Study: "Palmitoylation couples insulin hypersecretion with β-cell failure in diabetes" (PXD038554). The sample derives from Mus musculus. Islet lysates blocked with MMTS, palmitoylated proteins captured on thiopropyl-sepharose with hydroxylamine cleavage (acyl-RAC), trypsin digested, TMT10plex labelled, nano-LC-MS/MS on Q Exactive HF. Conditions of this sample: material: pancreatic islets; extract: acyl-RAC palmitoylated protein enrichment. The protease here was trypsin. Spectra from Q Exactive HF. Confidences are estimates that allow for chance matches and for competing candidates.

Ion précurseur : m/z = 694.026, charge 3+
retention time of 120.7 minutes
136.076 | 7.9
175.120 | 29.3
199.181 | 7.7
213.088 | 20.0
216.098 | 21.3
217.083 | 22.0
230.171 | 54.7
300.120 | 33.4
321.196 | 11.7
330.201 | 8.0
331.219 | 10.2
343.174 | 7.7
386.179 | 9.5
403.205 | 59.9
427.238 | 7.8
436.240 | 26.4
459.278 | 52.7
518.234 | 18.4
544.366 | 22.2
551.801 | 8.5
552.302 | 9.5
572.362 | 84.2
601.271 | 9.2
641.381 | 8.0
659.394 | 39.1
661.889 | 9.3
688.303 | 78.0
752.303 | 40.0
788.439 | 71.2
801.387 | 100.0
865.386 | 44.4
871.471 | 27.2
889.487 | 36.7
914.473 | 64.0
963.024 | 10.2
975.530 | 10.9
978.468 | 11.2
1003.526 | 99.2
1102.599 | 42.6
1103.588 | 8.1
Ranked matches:
1. (tmt)-TQISETNVILSM(ox)DNNR - very strong
Elemental formula: C82[13C]4H147N24[15N]O32S
Monoisotopic mass: 2079.0469 Da
Explained intensity: 86%
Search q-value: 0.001
Source protein: Keratin, type II cytoskeletal 1 (KRT1, P04264)
Order not fixed by the main ion series: S11-M12
Assignments:
y1	175.120
int(TN)	216.098
int(SE)	217.083
cleaved tag	230.171
b1	331.219
y3-NH3	386.179
y3	403.205
b2	459.278
y4	518.234
a3	544.366
b3	572.362
y5-CH4SO	601.271
b4-H2O	641.381
b4	659.394
y6-CH4SO	688.303
y6	752.303
b5	788.439
y7-CH4SO	801.387
y7	865.386
b6-H2O	871.471
b6	889.487
y8-CH4SO	914.473
a7	975.530
y8	978.468
b7	1003.526
b8	1102.599